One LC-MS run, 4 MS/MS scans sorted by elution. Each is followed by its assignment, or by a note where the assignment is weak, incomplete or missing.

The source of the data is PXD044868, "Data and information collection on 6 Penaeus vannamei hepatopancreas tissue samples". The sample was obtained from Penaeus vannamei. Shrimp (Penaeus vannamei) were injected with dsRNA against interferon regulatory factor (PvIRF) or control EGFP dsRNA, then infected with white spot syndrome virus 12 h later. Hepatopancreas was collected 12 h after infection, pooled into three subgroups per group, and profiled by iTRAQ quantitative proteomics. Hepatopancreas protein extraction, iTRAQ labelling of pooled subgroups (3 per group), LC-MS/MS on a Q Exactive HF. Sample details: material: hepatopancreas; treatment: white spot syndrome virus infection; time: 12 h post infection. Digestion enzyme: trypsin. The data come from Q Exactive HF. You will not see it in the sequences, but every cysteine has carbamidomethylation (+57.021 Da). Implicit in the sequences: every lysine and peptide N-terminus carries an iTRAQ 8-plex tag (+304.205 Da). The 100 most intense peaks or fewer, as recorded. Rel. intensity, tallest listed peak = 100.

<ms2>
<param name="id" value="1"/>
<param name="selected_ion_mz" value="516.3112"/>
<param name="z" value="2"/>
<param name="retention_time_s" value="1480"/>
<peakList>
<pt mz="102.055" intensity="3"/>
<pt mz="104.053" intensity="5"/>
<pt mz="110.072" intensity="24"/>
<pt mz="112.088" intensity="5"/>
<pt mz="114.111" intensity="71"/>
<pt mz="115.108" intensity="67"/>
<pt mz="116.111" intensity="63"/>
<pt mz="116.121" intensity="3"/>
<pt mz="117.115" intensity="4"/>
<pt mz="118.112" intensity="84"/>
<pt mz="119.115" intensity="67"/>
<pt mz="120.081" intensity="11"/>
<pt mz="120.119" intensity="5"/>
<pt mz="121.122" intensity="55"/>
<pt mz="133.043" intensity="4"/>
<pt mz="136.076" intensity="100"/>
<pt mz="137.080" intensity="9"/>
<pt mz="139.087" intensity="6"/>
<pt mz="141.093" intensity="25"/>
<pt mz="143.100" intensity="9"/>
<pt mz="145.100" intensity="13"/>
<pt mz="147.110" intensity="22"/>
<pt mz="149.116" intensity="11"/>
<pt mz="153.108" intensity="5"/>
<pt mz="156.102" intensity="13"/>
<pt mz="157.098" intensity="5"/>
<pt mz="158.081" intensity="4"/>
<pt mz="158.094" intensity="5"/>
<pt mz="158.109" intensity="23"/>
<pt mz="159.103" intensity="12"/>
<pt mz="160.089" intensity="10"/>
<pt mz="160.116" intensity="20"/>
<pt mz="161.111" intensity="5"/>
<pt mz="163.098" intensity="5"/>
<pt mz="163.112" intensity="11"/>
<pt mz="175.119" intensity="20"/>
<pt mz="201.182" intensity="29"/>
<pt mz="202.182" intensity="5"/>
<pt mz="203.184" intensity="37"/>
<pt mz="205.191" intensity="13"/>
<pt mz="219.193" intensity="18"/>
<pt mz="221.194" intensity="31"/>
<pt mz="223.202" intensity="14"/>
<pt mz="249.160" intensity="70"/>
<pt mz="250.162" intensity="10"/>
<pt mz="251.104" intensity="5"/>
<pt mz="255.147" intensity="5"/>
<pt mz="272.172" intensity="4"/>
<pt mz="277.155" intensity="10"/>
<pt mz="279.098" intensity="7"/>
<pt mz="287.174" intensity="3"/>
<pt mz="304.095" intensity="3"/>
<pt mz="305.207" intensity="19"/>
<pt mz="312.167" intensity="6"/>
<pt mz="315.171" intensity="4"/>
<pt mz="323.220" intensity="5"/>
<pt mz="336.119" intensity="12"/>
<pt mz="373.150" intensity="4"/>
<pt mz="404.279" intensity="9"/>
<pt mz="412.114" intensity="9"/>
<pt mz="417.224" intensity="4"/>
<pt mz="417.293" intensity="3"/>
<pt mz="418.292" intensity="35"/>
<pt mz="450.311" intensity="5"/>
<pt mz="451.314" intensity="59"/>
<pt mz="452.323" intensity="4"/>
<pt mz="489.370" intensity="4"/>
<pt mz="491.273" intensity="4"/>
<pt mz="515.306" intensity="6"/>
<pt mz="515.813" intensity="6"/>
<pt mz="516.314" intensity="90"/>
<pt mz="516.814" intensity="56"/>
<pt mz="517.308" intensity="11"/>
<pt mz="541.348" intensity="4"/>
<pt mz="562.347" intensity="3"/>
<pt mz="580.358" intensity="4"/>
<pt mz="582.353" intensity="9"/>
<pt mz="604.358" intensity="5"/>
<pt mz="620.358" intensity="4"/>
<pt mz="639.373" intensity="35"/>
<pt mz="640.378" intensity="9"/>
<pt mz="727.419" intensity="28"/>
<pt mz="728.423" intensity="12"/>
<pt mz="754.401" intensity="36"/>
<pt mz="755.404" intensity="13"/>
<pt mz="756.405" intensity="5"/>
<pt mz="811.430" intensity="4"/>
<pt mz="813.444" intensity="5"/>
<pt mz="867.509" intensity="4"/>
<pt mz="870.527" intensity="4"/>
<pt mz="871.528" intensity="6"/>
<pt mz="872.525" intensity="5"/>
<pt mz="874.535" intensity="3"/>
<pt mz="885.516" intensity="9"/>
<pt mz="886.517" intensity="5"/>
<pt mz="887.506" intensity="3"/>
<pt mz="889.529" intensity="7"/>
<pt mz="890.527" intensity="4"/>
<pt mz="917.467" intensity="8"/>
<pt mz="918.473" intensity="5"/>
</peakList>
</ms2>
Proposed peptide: GELVGPR
Probability correct: 45%
Annotation: 102.055 -> imm(E), 112.088 -> imm(R-NH3), 114.111 -> tag reporter, 115.108 -> tag reporter, 116.111 -> tag reporter, 116.121 -> tag reporter, 117.115 -> tag reporter, 118.112 -> tag reporter, 119.115 -> tag reporter, 120.119 -> tag reporter, 121.122 -> tag reporter, 158.094 -> y1-NH3, 175.119 -> y1, 255.147 -> y2-NH3, 272.172 -> y2, 312.167 -> y3-NH3, 491.273 -> b2, 541.348 -> y5, 604.358 -> b3

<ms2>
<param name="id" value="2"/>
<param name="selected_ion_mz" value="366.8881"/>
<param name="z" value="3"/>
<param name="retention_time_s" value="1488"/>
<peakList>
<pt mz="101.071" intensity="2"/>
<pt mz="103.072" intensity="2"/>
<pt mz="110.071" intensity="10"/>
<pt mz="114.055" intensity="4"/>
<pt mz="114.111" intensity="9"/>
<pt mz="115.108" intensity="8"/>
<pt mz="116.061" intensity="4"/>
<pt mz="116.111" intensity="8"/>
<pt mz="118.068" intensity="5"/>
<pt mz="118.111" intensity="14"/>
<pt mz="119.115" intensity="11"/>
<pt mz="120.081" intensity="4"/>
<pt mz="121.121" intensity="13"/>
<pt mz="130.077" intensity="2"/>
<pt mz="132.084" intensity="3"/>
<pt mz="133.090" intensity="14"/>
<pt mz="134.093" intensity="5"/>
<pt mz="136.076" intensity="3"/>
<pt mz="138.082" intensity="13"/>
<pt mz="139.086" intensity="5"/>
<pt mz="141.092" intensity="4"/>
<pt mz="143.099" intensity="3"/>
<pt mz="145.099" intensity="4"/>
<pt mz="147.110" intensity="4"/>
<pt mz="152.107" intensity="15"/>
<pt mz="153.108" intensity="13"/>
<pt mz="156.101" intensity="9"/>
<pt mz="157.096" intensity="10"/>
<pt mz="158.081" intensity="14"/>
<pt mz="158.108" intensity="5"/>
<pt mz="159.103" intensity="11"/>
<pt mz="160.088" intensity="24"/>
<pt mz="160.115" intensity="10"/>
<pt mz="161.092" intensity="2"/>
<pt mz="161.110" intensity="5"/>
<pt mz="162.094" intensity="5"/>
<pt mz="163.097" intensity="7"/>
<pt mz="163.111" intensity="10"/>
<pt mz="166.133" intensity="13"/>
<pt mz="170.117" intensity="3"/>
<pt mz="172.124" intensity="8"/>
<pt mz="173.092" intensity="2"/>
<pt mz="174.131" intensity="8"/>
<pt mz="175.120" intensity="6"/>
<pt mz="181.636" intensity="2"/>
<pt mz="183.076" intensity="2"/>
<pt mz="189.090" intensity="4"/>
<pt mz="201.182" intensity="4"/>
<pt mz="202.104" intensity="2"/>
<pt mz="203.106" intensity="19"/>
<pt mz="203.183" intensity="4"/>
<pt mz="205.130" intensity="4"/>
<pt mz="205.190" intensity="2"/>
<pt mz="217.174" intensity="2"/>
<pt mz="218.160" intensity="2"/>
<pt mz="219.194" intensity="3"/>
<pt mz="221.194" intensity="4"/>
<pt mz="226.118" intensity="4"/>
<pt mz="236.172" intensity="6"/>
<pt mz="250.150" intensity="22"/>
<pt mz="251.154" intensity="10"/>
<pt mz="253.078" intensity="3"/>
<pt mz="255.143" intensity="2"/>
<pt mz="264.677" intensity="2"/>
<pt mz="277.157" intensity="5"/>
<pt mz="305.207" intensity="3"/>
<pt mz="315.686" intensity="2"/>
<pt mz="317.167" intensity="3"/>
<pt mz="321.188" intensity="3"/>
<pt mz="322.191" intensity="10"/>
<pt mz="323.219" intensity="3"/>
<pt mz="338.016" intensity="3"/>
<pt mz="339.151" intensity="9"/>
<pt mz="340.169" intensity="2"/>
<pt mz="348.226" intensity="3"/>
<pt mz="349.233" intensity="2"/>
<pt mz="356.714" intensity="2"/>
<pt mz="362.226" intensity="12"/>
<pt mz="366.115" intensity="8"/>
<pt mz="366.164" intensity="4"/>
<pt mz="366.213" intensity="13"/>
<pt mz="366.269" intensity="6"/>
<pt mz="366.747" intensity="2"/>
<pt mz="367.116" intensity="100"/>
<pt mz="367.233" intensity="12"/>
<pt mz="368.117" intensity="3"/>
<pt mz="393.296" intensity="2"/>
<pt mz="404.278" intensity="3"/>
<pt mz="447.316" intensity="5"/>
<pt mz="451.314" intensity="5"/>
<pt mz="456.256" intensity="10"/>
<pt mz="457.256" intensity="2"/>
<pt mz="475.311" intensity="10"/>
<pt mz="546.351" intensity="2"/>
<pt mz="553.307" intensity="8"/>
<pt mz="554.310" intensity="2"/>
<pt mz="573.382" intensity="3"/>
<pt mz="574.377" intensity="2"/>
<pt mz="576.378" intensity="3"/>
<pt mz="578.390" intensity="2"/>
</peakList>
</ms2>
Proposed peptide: no reliable match

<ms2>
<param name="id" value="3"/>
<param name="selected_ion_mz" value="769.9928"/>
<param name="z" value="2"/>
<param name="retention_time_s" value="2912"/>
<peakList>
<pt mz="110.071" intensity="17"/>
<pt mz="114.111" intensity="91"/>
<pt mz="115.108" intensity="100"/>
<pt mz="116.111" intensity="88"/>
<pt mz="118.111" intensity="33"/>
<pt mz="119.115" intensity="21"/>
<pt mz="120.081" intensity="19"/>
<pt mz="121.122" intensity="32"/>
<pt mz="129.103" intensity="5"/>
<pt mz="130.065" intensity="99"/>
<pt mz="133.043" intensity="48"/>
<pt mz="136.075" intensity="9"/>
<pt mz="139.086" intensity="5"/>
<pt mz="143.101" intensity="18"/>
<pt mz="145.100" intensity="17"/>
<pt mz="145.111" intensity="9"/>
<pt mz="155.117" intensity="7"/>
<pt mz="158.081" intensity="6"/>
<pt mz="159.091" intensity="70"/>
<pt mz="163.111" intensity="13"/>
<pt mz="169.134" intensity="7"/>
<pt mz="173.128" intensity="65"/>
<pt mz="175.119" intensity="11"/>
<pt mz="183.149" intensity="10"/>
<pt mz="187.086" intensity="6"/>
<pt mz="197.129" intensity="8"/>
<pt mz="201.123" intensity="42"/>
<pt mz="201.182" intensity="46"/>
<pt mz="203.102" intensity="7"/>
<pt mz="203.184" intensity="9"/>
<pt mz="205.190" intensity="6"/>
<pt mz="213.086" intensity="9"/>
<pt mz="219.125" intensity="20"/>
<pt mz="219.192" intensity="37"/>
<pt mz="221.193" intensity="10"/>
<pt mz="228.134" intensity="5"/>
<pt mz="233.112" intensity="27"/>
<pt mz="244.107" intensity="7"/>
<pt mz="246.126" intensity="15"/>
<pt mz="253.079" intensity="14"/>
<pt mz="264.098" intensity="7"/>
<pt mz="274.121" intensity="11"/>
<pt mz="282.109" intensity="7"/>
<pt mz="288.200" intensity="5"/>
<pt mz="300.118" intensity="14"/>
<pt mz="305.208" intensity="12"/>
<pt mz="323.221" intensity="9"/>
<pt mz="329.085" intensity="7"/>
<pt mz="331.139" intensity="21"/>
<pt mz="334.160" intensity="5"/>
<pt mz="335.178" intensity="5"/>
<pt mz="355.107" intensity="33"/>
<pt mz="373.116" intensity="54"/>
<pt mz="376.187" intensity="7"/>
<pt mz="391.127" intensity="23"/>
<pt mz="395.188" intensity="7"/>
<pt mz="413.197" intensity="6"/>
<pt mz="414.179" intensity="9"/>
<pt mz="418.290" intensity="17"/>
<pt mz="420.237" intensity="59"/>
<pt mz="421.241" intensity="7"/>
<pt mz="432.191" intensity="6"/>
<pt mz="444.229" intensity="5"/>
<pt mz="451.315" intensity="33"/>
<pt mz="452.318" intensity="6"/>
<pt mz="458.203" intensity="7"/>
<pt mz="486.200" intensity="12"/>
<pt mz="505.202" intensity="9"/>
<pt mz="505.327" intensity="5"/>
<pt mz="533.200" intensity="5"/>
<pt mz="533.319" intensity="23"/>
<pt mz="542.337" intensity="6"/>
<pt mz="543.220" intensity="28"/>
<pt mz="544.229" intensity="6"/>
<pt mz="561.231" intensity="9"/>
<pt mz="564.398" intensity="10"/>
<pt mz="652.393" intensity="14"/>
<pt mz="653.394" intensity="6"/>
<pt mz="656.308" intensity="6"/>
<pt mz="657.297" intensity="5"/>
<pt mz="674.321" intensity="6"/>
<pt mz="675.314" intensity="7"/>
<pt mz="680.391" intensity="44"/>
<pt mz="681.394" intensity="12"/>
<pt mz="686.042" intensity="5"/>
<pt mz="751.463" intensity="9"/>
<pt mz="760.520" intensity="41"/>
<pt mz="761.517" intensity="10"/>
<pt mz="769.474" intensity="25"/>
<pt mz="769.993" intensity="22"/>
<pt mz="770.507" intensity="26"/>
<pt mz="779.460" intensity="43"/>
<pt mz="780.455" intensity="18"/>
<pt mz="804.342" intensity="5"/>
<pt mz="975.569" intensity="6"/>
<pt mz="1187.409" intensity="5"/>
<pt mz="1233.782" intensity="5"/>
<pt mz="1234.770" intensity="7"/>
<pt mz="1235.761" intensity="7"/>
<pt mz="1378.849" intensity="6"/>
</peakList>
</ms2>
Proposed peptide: DLFVPVIK
Probability correct: 70%
Annotation: 114.111 -> tag reporter, 115.108 -> tag reporter, 116.111 -> tag reporter, 118.111 -> tag reporter, 119.115 -> tag reporter, 121.122 -> tag reporter, 305.208 -> cleaved tag, 420.237 -> b1, 421.241 -> b1 isotope, 451.315 -> y1, 452.318 -> y1 isotope, 505.327 -> a2, 533.319 -> b2, 564.398 -> y2, 652.393 -> a3, 653.394 -> a3 isotope, 680.391 -> b3, 681.394 -> b3 isotope, 751.463 -> a4, 760.520 -> y4, 761.517 -> y4 isotope, 769.993 -> precursor++, 779.460 -> b4, 975.569 -> b6

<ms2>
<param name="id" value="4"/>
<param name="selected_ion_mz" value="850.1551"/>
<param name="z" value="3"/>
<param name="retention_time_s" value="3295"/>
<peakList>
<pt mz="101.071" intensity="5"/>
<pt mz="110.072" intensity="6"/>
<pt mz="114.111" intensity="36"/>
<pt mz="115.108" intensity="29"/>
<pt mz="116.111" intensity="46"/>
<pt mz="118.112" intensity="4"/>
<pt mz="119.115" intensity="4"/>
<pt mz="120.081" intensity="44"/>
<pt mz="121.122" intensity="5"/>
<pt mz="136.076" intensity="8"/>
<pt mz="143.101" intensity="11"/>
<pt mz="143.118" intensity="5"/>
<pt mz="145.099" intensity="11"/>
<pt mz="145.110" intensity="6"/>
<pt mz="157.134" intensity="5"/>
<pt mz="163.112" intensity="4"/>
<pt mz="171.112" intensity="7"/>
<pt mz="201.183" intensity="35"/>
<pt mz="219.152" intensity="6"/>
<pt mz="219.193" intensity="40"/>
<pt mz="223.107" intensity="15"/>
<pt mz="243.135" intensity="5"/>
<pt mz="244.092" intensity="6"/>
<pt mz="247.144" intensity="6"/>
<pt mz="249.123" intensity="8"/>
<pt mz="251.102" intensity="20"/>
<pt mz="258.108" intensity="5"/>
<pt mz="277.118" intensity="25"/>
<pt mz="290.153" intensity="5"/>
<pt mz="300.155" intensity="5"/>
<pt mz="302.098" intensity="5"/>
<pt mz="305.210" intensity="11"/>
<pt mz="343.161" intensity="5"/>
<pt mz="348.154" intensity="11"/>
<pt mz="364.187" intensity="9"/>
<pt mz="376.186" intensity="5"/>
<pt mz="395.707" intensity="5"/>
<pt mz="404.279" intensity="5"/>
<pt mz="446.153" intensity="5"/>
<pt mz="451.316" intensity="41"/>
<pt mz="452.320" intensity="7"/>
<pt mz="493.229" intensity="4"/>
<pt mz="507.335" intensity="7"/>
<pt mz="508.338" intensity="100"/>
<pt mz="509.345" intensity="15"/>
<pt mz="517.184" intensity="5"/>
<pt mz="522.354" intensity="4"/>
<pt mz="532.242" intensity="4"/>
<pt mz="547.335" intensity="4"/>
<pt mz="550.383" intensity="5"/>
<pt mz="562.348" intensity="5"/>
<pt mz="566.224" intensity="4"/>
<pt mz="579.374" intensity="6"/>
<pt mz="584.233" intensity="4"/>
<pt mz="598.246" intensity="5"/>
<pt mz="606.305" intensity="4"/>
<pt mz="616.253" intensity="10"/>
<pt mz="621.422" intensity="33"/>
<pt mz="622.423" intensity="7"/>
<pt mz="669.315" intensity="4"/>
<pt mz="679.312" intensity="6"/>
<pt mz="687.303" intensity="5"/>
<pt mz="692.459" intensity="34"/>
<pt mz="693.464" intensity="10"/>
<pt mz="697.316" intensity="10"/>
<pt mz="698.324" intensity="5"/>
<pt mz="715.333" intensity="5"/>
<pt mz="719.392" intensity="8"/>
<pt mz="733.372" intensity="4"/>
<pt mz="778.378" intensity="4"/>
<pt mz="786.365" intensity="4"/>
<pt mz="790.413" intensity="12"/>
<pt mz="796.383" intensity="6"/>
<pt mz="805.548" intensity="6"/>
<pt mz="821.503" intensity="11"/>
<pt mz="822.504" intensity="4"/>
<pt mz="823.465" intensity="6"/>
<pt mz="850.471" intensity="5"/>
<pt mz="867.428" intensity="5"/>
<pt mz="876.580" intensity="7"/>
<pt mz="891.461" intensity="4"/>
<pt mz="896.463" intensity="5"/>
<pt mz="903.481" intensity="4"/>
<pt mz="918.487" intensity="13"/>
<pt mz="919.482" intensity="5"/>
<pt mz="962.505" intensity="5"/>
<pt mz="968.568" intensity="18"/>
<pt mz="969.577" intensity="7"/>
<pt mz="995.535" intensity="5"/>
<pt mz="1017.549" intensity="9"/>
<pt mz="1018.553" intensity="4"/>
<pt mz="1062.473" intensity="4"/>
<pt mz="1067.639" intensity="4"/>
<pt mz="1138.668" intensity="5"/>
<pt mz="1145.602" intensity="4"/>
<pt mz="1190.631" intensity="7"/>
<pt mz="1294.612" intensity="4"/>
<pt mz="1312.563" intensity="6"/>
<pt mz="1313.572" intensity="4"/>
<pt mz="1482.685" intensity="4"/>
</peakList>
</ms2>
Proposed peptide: EITQDAIDLINNLLQVK
Probability correct: 60%
Annotation: 101.071 -> imm(Q), 114.111 -> tag reporter, 115.108 -> tag reporter, 116.111 -> tag reporter, 118.112 -> tag reporter, 119.115 -> tag reporter, 121.122 -> tag reporter, 305.210 -> cleaved tag, 451.316 -> y1, 452.320 -> y1 isotope, 547.335 -> b2, 550.383 -> y2, 891.461 -> b5, 962.505 -> b6